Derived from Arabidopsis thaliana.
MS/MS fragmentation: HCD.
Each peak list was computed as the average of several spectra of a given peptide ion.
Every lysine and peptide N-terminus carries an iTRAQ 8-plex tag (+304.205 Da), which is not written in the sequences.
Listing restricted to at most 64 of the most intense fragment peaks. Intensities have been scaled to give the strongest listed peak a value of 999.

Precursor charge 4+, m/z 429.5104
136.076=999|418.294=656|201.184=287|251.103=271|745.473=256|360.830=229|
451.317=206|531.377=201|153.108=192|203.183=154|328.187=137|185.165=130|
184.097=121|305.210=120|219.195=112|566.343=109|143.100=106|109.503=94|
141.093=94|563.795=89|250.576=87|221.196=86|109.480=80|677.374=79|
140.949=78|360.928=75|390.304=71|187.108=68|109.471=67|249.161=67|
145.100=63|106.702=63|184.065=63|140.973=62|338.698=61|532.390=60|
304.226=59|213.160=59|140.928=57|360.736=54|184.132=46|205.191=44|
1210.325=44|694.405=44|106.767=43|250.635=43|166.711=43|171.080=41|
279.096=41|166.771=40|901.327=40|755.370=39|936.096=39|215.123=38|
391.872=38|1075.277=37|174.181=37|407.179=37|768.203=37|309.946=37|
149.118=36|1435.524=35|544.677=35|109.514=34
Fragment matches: 136.076 -> imm Y; 418.294 -> b1+; 745.473 -> b4+; 451.317 -> y1+; 531.377 -> b2+; 328.187 -> int. LVD; 305.210 -> tag ion; 566.343 -> y2+; 677.374 -> y3-NH3+; 390.304 -> a1+; 338.698 -> y3-H2O++; 532.390 -> b2+ isotope; 694.405 -> y3+
Sequence: ILVDYLQDK
Confidence in the match: 99%
Modifications: only the fixed ones
Chemical formula: C65[13C]14H131N17[15N]2O22